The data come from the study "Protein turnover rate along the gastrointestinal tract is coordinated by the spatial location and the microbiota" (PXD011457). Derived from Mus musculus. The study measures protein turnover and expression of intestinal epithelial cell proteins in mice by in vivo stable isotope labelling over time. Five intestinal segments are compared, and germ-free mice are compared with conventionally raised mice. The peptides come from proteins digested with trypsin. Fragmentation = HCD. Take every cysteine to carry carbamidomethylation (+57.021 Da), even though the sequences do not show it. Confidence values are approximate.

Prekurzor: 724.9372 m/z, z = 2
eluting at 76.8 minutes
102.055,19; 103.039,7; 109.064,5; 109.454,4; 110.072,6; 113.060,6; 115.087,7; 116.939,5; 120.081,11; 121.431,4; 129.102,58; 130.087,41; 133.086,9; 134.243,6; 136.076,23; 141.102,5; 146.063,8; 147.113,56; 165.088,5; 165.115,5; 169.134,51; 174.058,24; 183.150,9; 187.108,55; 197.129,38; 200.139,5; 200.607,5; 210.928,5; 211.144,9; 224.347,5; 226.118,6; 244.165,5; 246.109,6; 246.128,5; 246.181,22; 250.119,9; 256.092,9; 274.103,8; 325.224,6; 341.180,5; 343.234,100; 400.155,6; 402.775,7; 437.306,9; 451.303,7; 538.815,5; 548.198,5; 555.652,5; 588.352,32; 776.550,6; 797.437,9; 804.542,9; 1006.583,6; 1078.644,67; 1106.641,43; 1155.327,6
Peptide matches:
1. (+42.01)-MEPLRKPLVPVK: secure
PTMs: acetylation on the N-terminus; Theoretical neutral mass: 1447.8585 Da; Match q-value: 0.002; Order taken from the database: E2-P3, L4-K6, P7-V9
Fragment ions:
* 102.055 = immonium E
* 129.102 = y(1)-18
* 130.087 = y(1)-17
* 146.063 = a(1)
* 147.113 = y(1)
* 174.058 = b(1)
* 246.181 = y(2)
* 325.224 = y(3)-18
* 343.234 = y(3)
* 400.155 = b(3)
* 797.437 = b(6)
* 1078.644 = a(9)
* 1106.641 = b(9)